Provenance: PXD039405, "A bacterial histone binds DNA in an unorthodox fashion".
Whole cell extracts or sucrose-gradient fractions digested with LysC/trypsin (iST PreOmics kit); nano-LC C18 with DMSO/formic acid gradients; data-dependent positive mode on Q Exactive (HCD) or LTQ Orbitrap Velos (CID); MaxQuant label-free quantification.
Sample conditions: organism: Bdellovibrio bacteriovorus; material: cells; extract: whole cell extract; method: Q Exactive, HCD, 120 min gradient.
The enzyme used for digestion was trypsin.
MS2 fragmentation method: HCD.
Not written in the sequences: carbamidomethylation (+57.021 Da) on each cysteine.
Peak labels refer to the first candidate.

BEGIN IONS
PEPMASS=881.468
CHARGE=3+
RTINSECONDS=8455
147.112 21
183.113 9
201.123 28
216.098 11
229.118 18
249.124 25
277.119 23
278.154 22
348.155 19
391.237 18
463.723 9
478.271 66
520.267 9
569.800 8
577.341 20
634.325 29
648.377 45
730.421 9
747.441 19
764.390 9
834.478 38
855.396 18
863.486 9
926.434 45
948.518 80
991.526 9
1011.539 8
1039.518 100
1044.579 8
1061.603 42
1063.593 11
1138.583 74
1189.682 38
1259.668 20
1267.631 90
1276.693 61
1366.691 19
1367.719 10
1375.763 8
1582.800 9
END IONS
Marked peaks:
y(1) 147.11
y(2) 278.15
y(3) 391.24
y(4) 478.27
y(5) 577.34
y(6) 648.38
y(7) 747.44
y(8) 834.48
y(9) 948.52
y(10) 1061.60
y(13) 1276.69
y(14) 1375.76
b(2) 277.12
b(3) 348.16
b(8) 855.40
b(9) 926.43
b(9)²⁺ 463.72
b(10) 1039.52
b(10)²⁺ 520.27
b(11) 1138.58
b(11)²⁺ 569.80
b(12) 1267.63
b(12)²⁺ 634.33
b(13) 1366.69
y(7)-NH3 730.42
y(10)-NH3 1044.58
y(13)-NH3 1259.67
y(20)-H2O²⁺ 1011.54
a(2) 249.12
SL-H2O internal 183.11
SL internal 201.12
SGA internal 216.10
VE internal 229.12
Assignment: FEALAAHDALVEVSGALNSVAVSLMK - very high, 99%
PTMs: none; Elemental formula: C117H192N30O37S; Monoisotopic mass: 2641.3785 Da; Share of listed intensity explained: 92%; Bonds covered: 18 of 25; Protein's organism: Bdellovibrio bacteriovorus; Measured neutral mass: 2641.382 Da